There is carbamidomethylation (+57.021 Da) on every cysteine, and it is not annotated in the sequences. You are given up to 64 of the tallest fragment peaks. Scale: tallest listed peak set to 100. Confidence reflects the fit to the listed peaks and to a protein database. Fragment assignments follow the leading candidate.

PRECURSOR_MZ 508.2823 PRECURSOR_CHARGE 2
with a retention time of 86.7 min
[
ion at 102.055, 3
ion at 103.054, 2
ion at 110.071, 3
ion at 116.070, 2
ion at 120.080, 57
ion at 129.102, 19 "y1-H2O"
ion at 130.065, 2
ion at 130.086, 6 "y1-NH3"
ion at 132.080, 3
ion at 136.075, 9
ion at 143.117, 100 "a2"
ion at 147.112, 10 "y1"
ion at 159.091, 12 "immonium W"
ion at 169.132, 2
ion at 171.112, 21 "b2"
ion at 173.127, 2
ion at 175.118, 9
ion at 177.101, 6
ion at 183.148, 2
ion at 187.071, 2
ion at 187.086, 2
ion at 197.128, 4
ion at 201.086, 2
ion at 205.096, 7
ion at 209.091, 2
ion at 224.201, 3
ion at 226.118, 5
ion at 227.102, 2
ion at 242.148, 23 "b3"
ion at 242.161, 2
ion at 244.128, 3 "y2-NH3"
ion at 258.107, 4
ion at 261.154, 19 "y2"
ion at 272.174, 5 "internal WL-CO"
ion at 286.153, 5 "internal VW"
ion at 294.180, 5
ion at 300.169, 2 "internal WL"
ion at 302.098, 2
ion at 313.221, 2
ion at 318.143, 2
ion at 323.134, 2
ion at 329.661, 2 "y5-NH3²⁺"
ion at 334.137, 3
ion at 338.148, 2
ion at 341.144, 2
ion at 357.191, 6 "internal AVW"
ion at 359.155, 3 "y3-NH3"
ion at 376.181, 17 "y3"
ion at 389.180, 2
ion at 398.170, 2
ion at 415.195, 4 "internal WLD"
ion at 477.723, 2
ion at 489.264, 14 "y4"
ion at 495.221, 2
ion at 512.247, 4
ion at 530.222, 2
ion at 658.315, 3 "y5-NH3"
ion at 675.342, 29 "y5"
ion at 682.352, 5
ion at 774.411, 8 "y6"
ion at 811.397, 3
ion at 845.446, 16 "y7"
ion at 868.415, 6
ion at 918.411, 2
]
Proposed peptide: GIAVWLDNK
Assignment confidence: 0.99
Calculated monoisotopic mass: 1014.5498 Da; Precursor error: +0.2 ppm; Bonds covered: 7 of 8; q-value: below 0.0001; Protein: Acyl-acyl carrier protein thioesterase ATL3, chloroplastic (ALT3, Q8W583); Position in protein: 158-166; Order not fixed by the main ion series: G1-I2

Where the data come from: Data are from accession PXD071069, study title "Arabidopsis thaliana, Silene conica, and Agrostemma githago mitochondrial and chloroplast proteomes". Sample conditions: organism: Arabidopsis thaliana; strain: Col-0; material: purified chloroplasts from rosette leaves; time: about 9 weeks after sowing; medium: potting mix, short day (10 h light); extract: PreOmics iST lysis, S-trap tryptic digest. Digestion was done with trypsin. Fragmentation was carried out by HCD, with Q Exactive HF as the instrument.